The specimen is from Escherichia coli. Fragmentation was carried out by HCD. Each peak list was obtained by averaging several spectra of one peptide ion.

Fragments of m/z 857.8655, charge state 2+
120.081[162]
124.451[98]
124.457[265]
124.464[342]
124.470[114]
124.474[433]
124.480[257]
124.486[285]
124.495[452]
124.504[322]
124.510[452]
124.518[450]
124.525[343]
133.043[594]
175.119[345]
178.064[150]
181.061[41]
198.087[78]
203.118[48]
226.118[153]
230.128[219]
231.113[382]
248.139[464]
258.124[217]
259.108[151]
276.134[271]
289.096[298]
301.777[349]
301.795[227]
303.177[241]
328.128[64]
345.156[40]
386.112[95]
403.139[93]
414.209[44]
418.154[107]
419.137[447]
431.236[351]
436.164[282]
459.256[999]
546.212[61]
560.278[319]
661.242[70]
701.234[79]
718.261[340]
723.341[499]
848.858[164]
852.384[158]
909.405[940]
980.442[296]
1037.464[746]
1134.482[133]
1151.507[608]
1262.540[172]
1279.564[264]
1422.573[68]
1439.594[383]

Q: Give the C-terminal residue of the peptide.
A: R (arginine).

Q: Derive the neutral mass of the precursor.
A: 1713.716 Da; that is (m/z − 1.00728) times 2.

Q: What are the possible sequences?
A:
1) QFC[Carbamidomethyl]QNGAGEYEQQR - confident, 99%

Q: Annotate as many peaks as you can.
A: y7 909.405 | y9 1037.464 | y10 1151.507 | immonium C(cam) 133.043 | y5 723.341 | a2 248.139 | b3-NH3 419.137 | y12 1439.594 | y3 431.236 | y1 175.119 | b6-NH3 718.261 | y4 560.278 | internal C[Carbamidomethyl]Q 289.096 | y8 980.442 | b3 436.164 | b2 276.134 | y11 1279.564 | y2 303.177 | b2-H2O 258.124 | y11-NH3 1262.540 | precursor-H2O++ 848.858 | immonium F 120.081 | y6 852.384 | b2-NH3 259.108 | y10-NH3 1134.482 | b3-H2O 418.154 | internal C[Carbamidomethyl]QN 403.139 | b5-NH3 661.242 | y12-NH3 1422.573 | b4-H2O 546.212 | y3-NH3 414.209